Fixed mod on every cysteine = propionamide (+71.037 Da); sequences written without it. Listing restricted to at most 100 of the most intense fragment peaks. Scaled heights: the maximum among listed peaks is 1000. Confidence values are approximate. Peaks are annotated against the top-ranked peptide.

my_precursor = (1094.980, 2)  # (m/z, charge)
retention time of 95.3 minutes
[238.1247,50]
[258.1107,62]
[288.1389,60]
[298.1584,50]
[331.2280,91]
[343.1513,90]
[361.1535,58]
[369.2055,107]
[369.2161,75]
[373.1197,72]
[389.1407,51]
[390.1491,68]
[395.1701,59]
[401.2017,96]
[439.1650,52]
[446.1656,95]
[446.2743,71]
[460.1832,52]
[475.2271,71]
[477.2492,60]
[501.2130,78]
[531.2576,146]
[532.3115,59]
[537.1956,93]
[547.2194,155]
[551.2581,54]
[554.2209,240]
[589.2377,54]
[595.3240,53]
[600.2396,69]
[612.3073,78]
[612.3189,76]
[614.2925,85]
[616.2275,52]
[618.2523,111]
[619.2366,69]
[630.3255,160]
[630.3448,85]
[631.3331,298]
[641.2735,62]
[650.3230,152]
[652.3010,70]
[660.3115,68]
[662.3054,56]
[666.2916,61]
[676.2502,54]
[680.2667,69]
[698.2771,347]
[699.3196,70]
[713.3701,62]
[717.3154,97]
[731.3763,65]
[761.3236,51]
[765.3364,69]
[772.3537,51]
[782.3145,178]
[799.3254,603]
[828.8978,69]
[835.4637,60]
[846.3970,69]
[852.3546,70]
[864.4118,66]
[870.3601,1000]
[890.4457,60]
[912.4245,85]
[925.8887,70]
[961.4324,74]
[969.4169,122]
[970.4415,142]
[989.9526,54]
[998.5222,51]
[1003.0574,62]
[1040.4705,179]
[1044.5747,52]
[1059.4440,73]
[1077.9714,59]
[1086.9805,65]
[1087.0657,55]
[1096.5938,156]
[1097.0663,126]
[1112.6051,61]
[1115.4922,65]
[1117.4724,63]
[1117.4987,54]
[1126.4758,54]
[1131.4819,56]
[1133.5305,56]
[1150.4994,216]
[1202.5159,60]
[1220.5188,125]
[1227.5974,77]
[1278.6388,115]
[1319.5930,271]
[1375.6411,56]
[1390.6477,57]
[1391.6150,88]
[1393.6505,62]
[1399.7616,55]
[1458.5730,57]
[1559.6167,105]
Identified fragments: 554.2209 = y4; 698.2771 = y6 +GS; 799.3254 = y7 +T; 870.3601 = y8 +A; 969.4169 = y9 +V; 1040.4705 = y10 +A; 1458.5730 = y14; 1559.6167 = y15 +T; 361.1535 = b3 +VSC; 531.2576 = b5 +LG; 630.3255 = b6 +V; 731.3763 = b7 +T; 846.3970 = b8 +D; 961.4324 = b9 +D; 1220.5188 = b12 +GMA; 1319.5930 = b13 +V; 1390.6477 = b14 +A; 680.2667 = y6-H2O; 852.3546 = y8-H2O; 612.3189 = b6-H2O; 713.3701 = b7-H2O; 1131.4819 = b11-H2O; 1202.5159 = b12-H2O; 288.1389 = internal CL; 446.1656 = internal GSWD
Sequences that fit:
1. VSCLGVTDDGMAVATGSWDSF, probability 99%
Mods: only the fixed ones
Intensity explained: 42%
Cleavages seen: 12 of 20
Order not shown by the fragments: V1-C3, L4-G5, G10-M11, G16-S17, W18-F21

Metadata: The origin of the sample is Homo sapiens. Recorded for this sample: material: cerebral cortex; clinical group: Alzheimer disease; extract: sarkosyl-insoluble fraction. Peptides were generated by digestion with trypsin. Data acquired on timsTOF Pro.